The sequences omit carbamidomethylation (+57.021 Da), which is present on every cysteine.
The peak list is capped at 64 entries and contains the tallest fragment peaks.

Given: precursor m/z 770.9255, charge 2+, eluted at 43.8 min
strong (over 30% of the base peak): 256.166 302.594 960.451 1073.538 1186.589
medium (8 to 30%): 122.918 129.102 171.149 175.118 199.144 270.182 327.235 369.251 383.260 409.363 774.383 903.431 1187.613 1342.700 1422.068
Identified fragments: {"175.118": "y1+", "774.383": "y7+", "903.431": "y8+", "960.451": "y9+", "1073.538": "y10+", "1342.700": "y13+", "199.144": "b2+", "256.166": "b3+", "171.149": "a2+", "270.182": "int(GVL)", "369.251": "int(VGVL)"}
Top hit: VVGVLLGENSGQNVR 0.98
Formula: C65H113N21O22
Calculated mass: 1539.8369 Da
Matched intensity: 62%
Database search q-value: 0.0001
Source protein: MPN domain-containing protein (ASPBRDRAFT_123548, A0A1L9UMY9)
Protein positions: 41-55
Organism: Aspergillus brasiliensis
Observed mass: 1539.836 Da

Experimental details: The origin of the sample is Aspergillus brasiliensis CBS 101740. Sample details: strain: CBS 101740; material: conidia; treatment: untreated control; dose: 0 J/cm2. Digest: trypsin. Which instrument? Q Exactive HF.